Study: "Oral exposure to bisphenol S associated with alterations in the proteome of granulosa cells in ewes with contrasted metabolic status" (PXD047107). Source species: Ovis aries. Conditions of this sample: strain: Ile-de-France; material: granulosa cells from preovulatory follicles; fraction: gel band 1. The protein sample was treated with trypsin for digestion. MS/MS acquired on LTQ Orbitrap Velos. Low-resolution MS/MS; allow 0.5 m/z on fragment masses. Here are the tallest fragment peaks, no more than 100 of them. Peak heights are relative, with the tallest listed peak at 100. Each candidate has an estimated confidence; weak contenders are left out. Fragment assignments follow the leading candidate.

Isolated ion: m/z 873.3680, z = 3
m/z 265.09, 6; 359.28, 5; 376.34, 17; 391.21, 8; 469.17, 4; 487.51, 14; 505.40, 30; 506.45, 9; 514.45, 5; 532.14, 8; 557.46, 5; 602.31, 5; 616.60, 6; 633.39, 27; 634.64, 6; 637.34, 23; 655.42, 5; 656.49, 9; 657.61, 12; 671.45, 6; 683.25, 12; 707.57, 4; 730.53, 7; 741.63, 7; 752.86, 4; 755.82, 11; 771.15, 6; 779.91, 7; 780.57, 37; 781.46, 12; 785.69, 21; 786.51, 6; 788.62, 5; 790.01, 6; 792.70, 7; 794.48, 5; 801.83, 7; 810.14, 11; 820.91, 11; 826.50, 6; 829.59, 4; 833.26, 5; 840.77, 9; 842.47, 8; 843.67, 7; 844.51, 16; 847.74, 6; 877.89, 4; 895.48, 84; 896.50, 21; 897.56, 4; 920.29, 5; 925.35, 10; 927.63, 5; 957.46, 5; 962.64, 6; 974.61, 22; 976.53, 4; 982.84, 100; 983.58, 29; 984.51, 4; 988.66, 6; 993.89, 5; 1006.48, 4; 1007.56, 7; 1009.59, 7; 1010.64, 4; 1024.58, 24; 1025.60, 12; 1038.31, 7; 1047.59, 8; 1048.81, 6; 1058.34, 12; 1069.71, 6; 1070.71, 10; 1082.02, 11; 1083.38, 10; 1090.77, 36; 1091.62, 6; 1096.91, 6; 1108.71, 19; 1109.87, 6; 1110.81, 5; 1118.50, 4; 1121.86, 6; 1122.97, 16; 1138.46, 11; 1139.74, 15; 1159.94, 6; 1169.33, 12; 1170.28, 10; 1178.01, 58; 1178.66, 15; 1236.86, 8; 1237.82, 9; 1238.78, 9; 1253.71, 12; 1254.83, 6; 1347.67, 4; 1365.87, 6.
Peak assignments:
376.34 → y3+ +SNR
505.40 → y4+ +E
633.39 → y5+ +Q
780.57 → y6+ +F
895.48 → y7+ +D
1024.58 → y8+ +E
1253.71 → y10+ +DN
755.82 → y12++ +EQ
982.84 → y16++
1090.77 → y18++ +SE
785.69 → y19+++ +C[Propionamide]
655.42 → b5+
1009.59 → b8+ +PEK
1108.71 → b9+ +V
1237.82 → b10+ +E
1365.87 → b11+ +Q
359.28 → y3-NH3+
1007.56 → y8-NH3+
637.34 → b5-H2O+
506.45 → y4+ M+1
781.46 → y6+ M+1
896.50 → y7+ M+1
1010.64 → b8+ M+1
1025.60 → y8+ M+1
1109.87 → b9+ M+1
1238.78 → b10+ M+1
1254.83 → y10+ M+1
Top hit: TYC[Propionamide]SEPEKVEQDNEDFQESNR
Estimated confidence: favoured, 70%
Observed mass: 2617.082 Da